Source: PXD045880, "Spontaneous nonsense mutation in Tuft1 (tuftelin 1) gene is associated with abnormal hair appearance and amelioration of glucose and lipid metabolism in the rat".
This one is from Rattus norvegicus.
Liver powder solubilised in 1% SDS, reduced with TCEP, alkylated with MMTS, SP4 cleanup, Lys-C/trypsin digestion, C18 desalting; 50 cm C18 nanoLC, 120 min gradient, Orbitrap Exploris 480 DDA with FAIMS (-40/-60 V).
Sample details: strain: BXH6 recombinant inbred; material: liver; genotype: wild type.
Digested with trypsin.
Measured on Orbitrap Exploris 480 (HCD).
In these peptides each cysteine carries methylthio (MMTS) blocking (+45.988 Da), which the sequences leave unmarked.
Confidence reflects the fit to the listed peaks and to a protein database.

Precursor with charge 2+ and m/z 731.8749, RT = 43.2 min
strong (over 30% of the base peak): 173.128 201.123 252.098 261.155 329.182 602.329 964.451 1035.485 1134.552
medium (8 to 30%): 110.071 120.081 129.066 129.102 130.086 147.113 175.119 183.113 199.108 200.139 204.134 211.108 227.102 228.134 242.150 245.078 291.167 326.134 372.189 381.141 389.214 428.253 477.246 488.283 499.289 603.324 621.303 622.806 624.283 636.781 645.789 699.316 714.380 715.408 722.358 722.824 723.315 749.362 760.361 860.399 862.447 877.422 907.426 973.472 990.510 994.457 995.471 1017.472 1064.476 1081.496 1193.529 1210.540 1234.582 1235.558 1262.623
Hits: {"SLQVASQQGSWSGK": "probable"}
Theoretical neutral mass: 1461.7212 Da
Mass error: +9.6 ppm
Matched intensity: 55%
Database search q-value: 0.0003
Taxon: Rattus norvegicus
Precursor neutral mass: 1461.735 Da
Peak assignments: 129.102 (y1-H2O), 130.086 (y1-NH3), 147.113 (y1), 173.128 (a2), 183.113 (b2-H2O), 200.139 (QV-CO internal), 201.123 (b2), 204.134 (y2), 228.134 (QV internal), 242.150 (LQ internal), 291.167 (y3), 329.182 (b3), 428.253 (b4), 477.246 (y4), 499.289 (b5), 621.303 (y6), 622.806 (y12-H2O++), 714.380 (b7), 749.362 (y7), 860.399 (y8-NH3), 877.422 (y8), 964.451 (y9), 1017.472 (y10-H2O), 1035.485 (y10), 1134.552 (y11), 1262.623 (y12)